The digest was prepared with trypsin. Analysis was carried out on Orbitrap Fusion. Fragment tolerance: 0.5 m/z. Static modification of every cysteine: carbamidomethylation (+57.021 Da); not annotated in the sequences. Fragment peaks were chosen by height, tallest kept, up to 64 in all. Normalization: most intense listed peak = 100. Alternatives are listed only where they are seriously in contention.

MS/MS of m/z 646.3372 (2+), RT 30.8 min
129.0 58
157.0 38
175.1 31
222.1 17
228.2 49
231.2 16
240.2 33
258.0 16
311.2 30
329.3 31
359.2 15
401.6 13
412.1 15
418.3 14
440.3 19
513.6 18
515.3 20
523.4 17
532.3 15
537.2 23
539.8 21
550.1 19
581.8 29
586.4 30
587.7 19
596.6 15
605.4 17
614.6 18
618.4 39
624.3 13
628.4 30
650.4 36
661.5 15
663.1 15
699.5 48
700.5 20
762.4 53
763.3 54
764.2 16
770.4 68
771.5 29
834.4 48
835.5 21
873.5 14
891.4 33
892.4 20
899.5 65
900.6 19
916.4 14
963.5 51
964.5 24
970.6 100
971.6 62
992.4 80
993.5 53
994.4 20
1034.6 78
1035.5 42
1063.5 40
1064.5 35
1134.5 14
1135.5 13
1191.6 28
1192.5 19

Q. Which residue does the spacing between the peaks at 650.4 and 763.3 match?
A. Gap 112.9: leucine or isoleucine (L/I), residue mass 113.1.

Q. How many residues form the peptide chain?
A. Its length is 11 residues.

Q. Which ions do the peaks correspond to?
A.
mz,ion
157.0,y1-H2O
175.1,y1
240.2,b2-H2O
258.0,b2
311.2,b3-H2O
329.3,b3
440.3,b4-H2O
537.2,y4
581.8,y10^2
624.3,b6-H2O
650.4,y5
763.3,y6
764.2,y6 iso1
834.4,y7
835.5,y7 iso1
963.5,y8
964.5,y8 iso1
970.6,b9
971.6,b9 iso1
1034.6,y9
1035.5,y9 iso1

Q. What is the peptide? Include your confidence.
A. EKAEALLNTM(ox)R
Certainty: very strong